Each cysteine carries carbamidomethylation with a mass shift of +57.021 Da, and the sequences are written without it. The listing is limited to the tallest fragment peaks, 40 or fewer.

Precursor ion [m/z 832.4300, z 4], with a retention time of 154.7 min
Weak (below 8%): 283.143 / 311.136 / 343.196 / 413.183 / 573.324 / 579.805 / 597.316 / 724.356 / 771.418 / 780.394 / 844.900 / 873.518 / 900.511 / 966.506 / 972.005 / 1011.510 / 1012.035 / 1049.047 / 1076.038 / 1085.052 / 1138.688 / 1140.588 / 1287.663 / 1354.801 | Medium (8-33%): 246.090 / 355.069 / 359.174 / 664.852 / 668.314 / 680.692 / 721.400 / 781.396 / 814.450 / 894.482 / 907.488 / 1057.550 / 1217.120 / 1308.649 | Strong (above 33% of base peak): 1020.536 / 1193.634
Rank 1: MSALHQIIYTQ[+0.9840]PEWSVLSQIGNQLRQER, 0.80 / MSALHQIIYTQPEWSVLSQIGNQLRQER via the M+1 peak, 0.10
A deamidated peptide is hard to tell from a heavier isotope of the unmodified one.
Species: Caenorhabditis elegans
Precursor neutral mass: 3325.691 Da
Assignments for the leading candidate: 664.852 is y11^2; 721.400 is y12^2 +L; 814.450 is y14^2 +SV; 907.488 is y15^2 +W; 972.005 is y16^2 +E; 1020.536 is y17^2 +P; 680.692 is y17^3; 1085.052 is y18^2 +Q[+0.9840]; 1217.120 is y20^2 +YT; 668.314 is b6; 781.396 is b7 +I; 894.482 is b8 +I; 1057.550 is b9 +Y; 579.805 is b10^2 +T; 1287.663 is b11 +Q[+0.9840]; 1011.510 is y17-H2O^2; 1012.035 is y17-NH3^2; 1076.038 is y18-H2O^2; 1140.588 is b10-H2O; 413.183 is internal PEW

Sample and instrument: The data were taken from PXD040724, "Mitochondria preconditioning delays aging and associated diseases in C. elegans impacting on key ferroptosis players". The sample was obtained from Caenorhabditis elegans. Conditions of this sample: material: whole worms; extract: tryptic digest of worm lysate. Proteins were proteolysed with trypsin. Spectrometer: Q Exactive.